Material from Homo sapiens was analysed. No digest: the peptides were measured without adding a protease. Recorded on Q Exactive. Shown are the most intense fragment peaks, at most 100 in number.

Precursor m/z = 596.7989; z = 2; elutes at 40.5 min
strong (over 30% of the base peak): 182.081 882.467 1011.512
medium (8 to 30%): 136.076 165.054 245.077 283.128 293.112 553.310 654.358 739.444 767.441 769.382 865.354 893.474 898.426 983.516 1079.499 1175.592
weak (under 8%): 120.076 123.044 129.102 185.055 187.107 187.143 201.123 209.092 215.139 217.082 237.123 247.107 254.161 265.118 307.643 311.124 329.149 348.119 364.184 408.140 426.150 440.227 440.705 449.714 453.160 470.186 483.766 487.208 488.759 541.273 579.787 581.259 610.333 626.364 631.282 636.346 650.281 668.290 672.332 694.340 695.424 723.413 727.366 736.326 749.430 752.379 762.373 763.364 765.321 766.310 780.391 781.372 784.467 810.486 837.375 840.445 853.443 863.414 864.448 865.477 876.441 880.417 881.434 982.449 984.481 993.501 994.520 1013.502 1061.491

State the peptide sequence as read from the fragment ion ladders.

Precursor m/z = 596.7989, charge = 2+, neutral mass = 1191.583 Da.

The y-ion series, read from the C-terminus, with a start of 19.018 (water plus a proton):
y1 182.081: +163.063 = Y
y2 311.124: +129.043 = E
y3 426.150: +115.026 = D
y 982.449: +556.299 = a gap that this step does not resolve
y 1079.499: +97.050 = P
What remains between the final y ion and the whole peptide (MH+)? 113.09 = L/I

b-ion ladder, read starting at the N-terminus, from a single proton (1.007):
b 553.310: +552.303 = a gap that this step does not resolve
b 654.358: +101.048 = T
b 767.441: +113.083 = L/I
b 882.467: +115.026 = D
b 1011.512: +129.045 = E
Whole peptide (MH+, less water) minus the last b ion: 163.07 = Y

The complement of y 982.449 lies 342.16 from b 553.310: a gap consistent with R + W

These singly charged ions give only part of the sequence: LP<gap 342.16>TLDEY. Each L may be isoleucine.

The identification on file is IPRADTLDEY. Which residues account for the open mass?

The gap of 342.16 is RAD, calculated 342.165.
Its calculated mass is 1191.577 Da, and the precursor gives 1191.583.

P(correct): 99%
Matched peaks:
136.076,imm. Y
182.081,y1
187.143,internal-TL-CO
215.139,internal-TL
217.082,internal-DT
245.077,internal-DE
254.161,internal-PR
293.112,y2-H2O
311.124,y2
408.140,y3-H2O
426.150,y3
440.227,internal-PRAD
541.273,internal-PRADT
553.310,b5
626.364,a6
636.346,b6-H2O
654.358,b6
739.444,a7
749.430,b7-H2O
767.441,b7
882.467,b8
982.449,y8
983.516,a9
993.501,b9-H2O
1011.512,b9
1061.491,y9-H2O
1079.499,y9